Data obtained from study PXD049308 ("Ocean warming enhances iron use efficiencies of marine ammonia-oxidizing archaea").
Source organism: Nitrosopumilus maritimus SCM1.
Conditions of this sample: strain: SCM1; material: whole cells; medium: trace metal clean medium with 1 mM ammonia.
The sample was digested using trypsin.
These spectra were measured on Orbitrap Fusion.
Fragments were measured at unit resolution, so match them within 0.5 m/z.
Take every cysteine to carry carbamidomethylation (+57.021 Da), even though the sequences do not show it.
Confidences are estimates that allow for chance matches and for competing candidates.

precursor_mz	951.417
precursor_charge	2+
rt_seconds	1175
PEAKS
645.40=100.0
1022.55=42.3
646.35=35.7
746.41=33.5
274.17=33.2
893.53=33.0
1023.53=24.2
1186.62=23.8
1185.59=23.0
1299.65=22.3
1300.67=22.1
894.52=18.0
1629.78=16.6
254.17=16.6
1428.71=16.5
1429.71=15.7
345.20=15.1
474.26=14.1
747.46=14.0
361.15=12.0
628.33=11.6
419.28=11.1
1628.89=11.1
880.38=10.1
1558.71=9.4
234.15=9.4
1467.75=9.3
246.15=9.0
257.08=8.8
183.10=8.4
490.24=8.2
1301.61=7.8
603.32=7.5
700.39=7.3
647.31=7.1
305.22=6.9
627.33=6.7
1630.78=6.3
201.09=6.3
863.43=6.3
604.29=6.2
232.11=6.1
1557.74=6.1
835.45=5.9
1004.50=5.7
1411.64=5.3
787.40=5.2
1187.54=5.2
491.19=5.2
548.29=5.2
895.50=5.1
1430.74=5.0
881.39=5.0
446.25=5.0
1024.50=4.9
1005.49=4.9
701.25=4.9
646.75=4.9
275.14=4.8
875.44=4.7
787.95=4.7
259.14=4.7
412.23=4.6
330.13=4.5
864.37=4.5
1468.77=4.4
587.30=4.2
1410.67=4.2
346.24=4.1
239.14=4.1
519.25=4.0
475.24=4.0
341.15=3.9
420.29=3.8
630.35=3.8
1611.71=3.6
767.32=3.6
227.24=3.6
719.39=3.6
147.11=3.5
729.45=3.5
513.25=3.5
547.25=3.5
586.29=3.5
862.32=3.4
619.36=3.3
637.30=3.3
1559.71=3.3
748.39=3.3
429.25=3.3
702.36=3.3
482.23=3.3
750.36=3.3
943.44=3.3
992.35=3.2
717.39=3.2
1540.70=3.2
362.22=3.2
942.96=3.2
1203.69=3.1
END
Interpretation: LCAEENYEFTPENASK (confidence 0.99)
Modifications: only the fixed ones
Formula: C81H120N20O31S
Monoisotopic mass: 1900.8149 Da
Backbone bonds with an ion: 14 of 15
Protein: Phosphoglycerate kinase (pgk, A9A1Y3)
Location: 123-138
Observed mass: 1900.819 Da
Residues the ladder does not order: L1-C2
Peak assignments:
m/z 147.11: y1
m/z 234.15: y2
m/z 305.22: y3
m/z 419.28: y4
m/z 548.29: y5
m/z 645.40: y6
m/z 746.41: y7
m/z 893.53: y8
m/z 1022.55: y9
m/z 1185.59: y10
m/z 1299.65: y11
m/z 1428.71: y12
m/z 1557.74: y13
m/z 1628.89: y14
m/z 274.17: b2
m/z 345.20: b3
m/z 474.26: b4
m/z 603.32: b5
m/z 717.39: b6
m/z 880.38: b7
m/z 627.33: y6-H2O
m/z 628.33: y6-NH3
m/z 729.45: y7-NH3
m/z 875.44: y8-H2O
m/z 1004.50: y9-H2O
m/z 1410.67: y12-H2O
m/z 1411.64: y12-NH3
m/z 1540.70: y13-NH3
m/z 1611.71: y14-NH3
m/z 700.39: b6-NH3
m/z 862.32: b7-H2O
m/z 863.43: b7-NH3
m/z 992.35: b8-NH3
m/z 246.15: a2
m/z 446.25: a4
m/z 420.29: y4 isotope
m/z 475.24: b4 isotope
m/z 646.35: y6 isotope
m/z 747.46: y7 isotope
m/z 864.37: b7-NH3 isotope
m/z 881.39: b7 isotope
m/z 894.52: y8 isotope
m/z 1023.53: y9 isotope
m/z 1300.67: y11 isotope
m/z 1429.71: y12 isotope